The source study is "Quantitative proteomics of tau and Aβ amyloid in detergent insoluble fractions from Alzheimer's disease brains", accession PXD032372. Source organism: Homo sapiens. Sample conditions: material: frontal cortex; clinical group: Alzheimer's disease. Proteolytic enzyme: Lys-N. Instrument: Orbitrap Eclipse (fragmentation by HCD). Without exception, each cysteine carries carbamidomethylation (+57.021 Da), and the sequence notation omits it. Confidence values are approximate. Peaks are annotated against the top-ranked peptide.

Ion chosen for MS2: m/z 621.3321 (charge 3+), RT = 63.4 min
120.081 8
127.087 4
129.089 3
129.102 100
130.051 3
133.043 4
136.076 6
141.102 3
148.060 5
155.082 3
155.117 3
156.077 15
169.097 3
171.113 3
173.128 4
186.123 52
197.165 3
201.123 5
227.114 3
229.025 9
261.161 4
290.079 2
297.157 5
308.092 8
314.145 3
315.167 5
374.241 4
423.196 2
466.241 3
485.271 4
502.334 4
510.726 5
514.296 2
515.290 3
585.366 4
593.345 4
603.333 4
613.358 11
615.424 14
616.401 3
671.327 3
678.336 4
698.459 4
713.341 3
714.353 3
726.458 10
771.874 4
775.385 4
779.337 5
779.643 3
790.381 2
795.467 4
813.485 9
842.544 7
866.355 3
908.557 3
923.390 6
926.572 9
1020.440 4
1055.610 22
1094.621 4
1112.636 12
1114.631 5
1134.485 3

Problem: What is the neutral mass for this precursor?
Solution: 1860.974 Da, from (m/z − 1.00728) × 3.

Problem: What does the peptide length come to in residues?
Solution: The peptide is 18 residues long.

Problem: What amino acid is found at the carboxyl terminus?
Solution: Glutamate [E].

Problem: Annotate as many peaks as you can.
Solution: 148.06 [y1 +E]; 308.09 [y2 +C]; 779.34 [y7]; 866.36 [y8 +S]; 923.39 [y9 +G]; 1020.44 [y10 +P]; 510.73 [y10++]; 1134.49 [y12 +GG]; 502.33 [b4]; 615.42 [b5 +I]; 842.54 [b8 +IGG]; 130.05 [y1-H2O]; 290.08 [y2-H2O]; 120.08 [imm(F)]; 133.04 [imm(C(cam))]

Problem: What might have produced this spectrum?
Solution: KIIFIIGGPGSGKGTQCE
Match probability: 99%

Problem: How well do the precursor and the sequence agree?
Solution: Error -1.2 ppm vs. calculated m/z 621.3329.

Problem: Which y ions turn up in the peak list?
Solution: y1, y2, y7, y8, y9, y10 and y12.

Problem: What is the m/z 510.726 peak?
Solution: At m/z 510.726 the ion is y10++, which denotes the last 10 residues (PGSGKGTQCE), charge 2+.